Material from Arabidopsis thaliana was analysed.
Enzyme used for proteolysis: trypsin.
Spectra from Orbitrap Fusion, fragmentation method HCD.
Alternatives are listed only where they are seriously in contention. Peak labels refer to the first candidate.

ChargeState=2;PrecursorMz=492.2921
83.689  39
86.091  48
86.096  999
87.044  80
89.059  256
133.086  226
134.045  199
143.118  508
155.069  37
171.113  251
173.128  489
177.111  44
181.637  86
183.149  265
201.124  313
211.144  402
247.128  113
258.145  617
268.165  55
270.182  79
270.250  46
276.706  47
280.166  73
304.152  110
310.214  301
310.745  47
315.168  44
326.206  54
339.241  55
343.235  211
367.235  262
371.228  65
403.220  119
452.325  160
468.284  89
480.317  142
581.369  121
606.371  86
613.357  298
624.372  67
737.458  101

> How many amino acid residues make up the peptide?
10 residues.

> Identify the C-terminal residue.
D, that is, aspartate.

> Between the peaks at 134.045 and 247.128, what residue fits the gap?
Between the peaks lies a gap of 113.083, matching leucine or isoleucine (L/I), for which the residue mass is 113.084.

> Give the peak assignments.
86.096: imm(L/I), 134.045: y(1), 143.118: int(LG-CO), 171.113: int(LG), 173.128: a(2), 183.149: int(IP-CO), 201.124: b(2), 211.144: int(IP), 247.128: y(2), 258.145: b(3), 268.165: int(GIP), 270.182: int(LVG), 304.152: y(3), 310.214: int(PLV), 343.235: a(4), 367.235: int(PLVG), 371.228: b(4), 403.220: y(4), 468.284: b(5), 480.317: int(PLVGL), 581.369: b(6), 613.357: y(6), 737.458: b(8)

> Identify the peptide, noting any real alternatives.
SLGIPLVGLD (very strong)

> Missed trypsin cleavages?
Missed sites: 0.

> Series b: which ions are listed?
b2, b3, b4, b5, b6 and b8.

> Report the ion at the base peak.
m/z 86.096, ion imm(L/I), the immonium ion of leucine or isoleucine.

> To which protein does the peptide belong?
Probable ribose-5-phosphate isomerase 3, chloroplastic (RPI3, Q9S726), residues 108 to 117; number of other genes with the same peptide: 1.